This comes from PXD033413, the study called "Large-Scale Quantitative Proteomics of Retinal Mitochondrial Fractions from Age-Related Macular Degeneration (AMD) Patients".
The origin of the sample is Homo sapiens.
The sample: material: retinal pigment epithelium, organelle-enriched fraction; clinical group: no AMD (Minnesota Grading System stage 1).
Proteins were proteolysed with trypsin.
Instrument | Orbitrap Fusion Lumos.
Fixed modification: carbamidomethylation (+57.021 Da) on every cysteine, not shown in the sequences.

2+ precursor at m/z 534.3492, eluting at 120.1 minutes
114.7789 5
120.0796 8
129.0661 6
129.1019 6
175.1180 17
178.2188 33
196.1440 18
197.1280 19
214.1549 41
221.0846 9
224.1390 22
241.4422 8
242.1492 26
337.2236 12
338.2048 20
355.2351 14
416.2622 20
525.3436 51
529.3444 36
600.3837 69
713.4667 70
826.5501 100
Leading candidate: QLLLALLQR (near certain)
Error: -2.3 ppm; Matched intensity: 82%; Bond coverage: 6 of 8; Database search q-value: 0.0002; Observed mass: 1066.684 Da
Identified fragments:
ion	m/z
y1	175.1180
y3	416.2622
y4	529.3444
y5	600.3837
y6	713.4667
y7	826.5501
b2	242.1492
b3	355.2351
b2-H2O	224.1390
b3-H2O	337.2236
b3-NH3	338.2048
a2	214.1549
prec-H2O^2	525.3436